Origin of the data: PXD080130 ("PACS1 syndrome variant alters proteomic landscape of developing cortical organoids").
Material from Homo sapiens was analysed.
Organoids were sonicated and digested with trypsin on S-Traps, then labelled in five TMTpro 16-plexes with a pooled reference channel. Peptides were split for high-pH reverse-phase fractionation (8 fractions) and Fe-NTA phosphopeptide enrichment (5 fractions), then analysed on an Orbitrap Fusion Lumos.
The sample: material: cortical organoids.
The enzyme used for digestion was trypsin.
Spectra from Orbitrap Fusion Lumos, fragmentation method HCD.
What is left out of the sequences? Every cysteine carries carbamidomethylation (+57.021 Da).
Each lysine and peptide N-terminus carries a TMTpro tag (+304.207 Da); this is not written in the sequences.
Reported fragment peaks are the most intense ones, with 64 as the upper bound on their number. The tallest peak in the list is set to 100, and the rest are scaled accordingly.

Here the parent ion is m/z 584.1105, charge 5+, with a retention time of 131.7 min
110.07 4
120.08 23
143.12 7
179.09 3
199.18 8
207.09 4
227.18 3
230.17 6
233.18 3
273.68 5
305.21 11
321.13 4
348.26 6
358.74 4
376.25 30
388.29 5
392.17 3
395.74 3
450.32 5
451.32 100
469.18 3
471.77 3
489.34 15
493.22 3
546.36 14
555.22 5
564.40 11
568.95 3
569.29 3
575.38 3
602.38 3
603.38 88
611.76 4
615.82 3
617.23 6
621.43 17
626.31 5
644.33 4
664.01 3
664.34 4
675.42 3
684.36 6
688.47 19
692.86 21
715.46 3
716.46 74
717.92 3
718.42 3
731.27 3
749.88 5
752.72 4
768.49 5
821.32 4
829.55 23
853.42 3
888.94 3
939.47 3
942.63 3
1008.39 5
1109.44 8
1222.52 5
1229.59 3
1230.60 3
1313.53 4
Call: AINILLEGNSDTTSWETVGCK
Confidence in the match: strong, 90%
PTMs: only the fixed ones | Monoisotopic mass: 2915.5196 Da | Precursor mass error: -1.2 ppm | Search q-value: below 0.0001 | Protein's organism: Homo sapiens | Measured neutral mass: 2915.516 Da
Annotation:
199.18 → internal-IL-CO
227.18 → internal-IL
305.21 → whole tag
348.26 → a1
376.25 → b1
451.32 → y1
489.34 → b2
575.38 → a3
603.38 → b3
688.47 → a4
716.46 → b4
829.55 → b5
942.63 → b6